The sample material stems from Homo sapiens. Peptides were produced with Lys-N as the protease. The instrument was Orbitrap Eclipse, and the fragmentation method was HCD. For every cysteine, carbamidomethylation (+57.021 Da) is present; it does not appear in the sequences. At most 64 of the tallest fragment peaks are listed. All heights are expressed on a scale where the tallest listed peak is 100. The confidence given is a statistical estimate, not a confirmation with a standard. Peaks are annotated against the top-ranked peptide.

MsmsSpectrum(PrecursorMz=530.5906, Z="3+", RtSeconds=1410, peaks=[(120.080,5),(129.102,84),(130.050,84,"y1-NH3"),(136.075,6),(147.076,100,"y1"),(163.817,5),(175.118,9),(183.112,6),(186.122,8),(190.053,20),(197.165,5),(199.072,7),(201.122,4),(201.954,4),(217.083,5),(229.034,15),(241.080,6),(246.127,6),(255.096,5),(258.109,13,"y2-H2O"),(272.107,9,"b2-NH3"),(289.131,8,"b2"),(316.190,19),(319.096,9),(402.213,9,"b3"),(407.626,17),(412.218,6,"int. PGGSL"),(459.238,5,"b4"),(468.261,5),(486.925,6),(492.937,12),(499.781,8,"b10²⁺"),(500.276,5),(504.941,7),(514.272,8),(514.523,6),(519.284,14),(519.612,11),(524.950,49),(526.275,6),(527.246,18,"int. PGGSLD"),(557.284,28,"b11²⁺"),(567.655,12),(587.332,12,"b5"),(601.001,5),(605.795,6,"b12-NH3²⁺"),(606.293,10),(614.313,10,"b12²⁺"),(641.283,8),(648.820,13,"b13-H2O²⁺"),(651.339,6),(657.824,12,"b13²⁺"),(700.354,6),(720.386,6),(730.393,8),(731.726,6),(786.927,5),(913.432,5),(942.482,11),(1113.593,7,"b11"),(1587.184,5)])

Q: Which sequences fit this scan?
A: KCIGKPGGSLDNSEQ
Probability: 99%